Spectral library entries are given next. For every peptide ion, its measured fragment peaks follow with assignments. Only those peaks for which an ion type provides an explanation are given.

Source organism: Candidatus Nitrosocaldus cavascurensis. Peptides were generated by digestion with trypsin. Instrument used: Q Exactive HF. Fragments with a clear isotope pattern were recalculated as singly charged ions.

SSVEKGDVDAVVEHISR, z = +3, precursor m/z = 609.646
147.076[56] a2;
175.071[73] b2;
175.119[58] y1;
229.118[51] internal VE;
256.129[158] b3-H2O;
262.151[109] y2;
274.139[47] b3;
375.234[143] y3;
512.294[594] y4;
623.324[114] y5-H2O;
641.336[727] y5;
703.324[59] b7;
740.405[999] y6;
802.394[57] b8;
839.473[257] y7;
899.411[67] b9-H2O;
910.510[206] y8;
917.421[314] b9;
970.447[74] b10-H2O;
988.457[418] b10;
1025.538[124] y9;
1087.527[177] b11;
1124.605[47] y10;
1296.654[217] y12;
1424.749[333] y13;
1535.781[142] y14-H2O;
1553.792[125] y14;
1652.858[106] y15;
1826.923[500] p
Confidence: 99%

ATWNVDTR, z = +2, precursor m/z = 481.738
72.081[62] immonium V;
74.061[85] immonium T;
145.097[351] a2;
159.092[867] immonium W;
173.092[240] b2;
175.119[92] y1;
260.139[127] internal TW-CO;
270.124[43] internal TW-H2O;
276.166[999] y2;
288.134[88] internal TW;
301.130[118] internal WN;
341.161[66] b3-H2O;
391.193[259] y3;
490.262[251] y4;
587.276[85] y5-NH3;
604.304[896] y5;
773.357[271] y6-NH3;
790.383[699] y6;
891.428[35] y7
Confidence: 99%

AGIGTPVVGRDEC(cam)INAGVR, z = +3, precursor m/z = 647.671
175.119[25] y1;
382.209[28] b5-H2O;
918.447[20] y8;
1246.594[55] y11;
1295.612[41] b13-NH3;
1345.664[78] y12;
1444.731[60] y13;
1524.763[46] y14-NH3;
1541.784[999] y14;
1642.832[103] y15;
1681.842[251] y16-H2O;
1699.854[533] y16;
1869.954[28] y18
Confidence: 99%